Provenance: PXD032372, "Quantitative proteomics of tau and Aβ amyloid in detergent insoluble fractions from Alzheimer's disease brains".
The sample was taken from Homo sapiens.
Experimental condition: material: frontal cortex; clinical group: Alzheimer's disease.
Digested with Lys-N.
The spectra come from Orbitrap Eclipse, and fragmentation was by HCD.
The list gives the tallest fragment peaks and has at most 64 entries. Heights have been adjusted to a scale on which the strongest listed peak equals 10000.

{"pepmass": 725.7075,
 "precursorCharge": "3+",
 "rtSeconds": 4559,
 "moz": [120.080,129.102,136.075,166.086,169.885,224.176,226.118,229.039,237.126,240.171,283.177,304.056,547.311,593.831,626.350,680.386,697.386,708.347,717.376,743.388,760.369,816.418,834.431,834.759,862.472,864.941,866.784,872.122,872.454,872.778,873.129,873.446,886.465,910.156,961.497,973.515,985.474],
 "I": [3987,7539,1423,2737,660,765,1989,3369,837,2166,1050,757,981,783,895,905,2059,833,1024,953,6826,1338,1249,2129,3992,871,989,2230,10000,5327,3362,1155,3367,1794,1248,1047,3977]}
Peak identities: {"120.080": "Imm-F", "166.086": "y1", "237.126": "y2", "283.177": "internal-PGK", "626.350": "internal-PGKLTE", "760.369": "b8", "862.472": "y8", "961.497": "b19-NH3^2+", "973.515": "y9-NH3", "985.474": "b10"}
Match: KMADSGGLPQVTQPGKLTEAF
Estimated confidence: fairly confident
PTMs: none | Protein's organism: Homo sapiens | Stretches of unproven order: K1-L8, P9-Q10, V11-Q13, P14-E19